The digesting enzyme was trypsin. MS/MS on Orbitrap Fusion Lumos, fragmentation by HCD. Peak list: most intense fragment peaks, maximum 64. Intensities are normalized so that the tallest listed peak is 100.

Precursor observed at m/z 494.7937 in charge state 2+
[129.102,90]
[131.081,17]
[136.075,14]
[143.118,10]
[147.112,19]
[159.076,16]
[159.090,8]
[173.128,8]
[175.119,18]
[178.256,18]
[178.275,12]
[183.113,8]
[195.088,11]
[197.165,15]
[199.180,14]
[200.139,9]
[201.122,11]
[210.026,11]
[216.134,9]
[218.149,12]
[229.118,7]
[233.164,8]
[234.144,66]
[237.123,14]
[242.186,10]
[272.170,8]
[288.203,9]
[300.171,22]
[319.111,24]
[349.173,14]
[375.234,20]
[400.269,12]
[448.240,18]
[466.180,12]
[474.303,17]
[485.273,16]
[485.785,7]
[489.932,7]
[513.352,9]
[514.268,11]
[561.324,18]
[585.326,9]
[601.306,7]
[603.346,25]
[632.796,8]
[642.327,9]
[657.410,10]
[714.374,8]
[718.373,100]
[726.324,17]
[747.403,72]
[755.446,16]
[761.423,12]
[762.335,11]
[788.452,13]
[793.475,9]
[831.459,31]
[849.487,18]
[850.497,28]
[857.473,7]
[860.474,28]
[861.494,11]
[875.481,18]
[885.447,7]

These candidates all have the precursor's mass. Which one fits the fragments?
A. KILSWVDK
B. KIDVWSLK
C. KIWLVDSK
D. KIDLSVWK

KIWLVDSK, labeled C. Match counts for b and y ions: 4 for A, 4 for B, 8 for C and 4 for D.

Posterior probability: 0.99
Fragment ions: y1-H2O 129.102; y1 147.112; imm W 159.090; y2-H2O 216.134; y2 234.144; b2 242.186; y3 349.173; a3 400.269; y4 448.240; precursor-H2O++ 485.785; int. WLVD 514.268; y5 561.324; y6 747.403; b6 755.446